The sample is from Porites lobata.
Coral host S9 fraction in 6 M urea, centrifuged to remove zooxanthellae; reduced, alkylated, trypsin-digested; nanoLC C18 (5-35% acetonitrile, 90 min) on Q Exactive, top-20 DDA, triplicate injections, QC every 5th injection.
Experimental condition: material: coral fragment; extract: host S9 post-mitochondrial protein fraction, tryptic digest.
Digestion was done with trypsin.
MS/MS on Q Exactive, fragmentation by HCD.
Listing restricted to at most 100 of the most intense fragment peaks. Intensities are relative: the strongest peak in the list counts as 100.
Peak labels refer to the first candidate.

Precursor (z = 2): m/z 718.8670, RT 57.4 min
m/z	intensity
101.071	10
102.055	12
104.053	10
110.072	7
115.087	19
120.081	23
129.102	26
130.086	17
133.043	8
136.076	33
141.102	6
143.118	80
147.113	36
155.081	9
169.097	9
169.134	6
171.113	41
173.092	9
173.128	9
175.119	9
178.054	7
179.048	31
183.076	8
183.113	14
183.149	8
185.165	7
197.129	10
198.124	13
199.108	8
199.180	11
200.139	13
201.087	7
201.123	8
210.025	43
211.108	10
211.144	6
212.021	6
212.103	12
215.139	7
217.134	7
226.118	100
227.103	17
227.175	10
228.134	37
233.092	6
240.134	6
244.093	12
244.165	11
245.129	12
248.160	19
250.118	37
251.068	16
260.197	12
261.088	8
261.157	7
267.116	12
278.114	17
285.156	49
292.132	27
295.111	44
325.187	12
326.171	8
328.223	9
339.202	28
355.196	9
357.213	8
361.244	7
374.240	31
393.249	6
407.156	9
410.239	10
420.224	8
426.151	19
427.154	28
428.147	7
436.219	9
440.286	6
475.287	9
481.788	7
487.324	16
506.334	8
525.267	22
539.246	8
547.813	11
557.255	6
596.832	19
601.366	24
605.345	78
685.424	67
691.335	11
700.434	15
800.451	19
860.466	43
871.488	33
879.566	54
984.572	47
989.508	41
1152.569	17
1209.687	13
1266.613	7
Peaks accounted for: 102.06: imm E; 129.10: y1-18; 130.09: y1-17; 133.04: imm C(cam); 136.08: imm Y; 143.12: a2; 147.11: y1; 171.11: b2; 260.20: y2; 285.16: b3; 357.21: y3-17; 374.24: y3; 407.16: internal NYE; 487.32: y4; 601.37: y5; 700.43: y6; 860.47: y7; 989.51: y8; 1152.57: y9; 1266.61: y10
ID: GINYEC[+57.0215]VNINLK
How sure: near certain
Mods: carbamidomethylation on C6; Formula: C62H101N17O20S; Calculated monoisotopic mass: 1435.7129 Da; Precursor error: +4.5 ppm; Share of listed intensity explained: 28%; Bond coverage: 10 of 11; Protein: Glutathione S-transferase omega (PLOB_00000098, A0ABN8MV06); Location: 40-51; Species: Porites lobata; Precursor neutral mass: 1435.719 Da; Order taken from the database: G1-I2
Looks chimeric with: LNPQLADPINITK, 2+, precursor 718.91. Ions: 228.13: b2; 248.16: y2; 325.19: b3; 361.24: y3; 475.29: y4; 685.42: y6; 800.45: y7; 871.49: y8; 984.57: y9; 1209.69: y11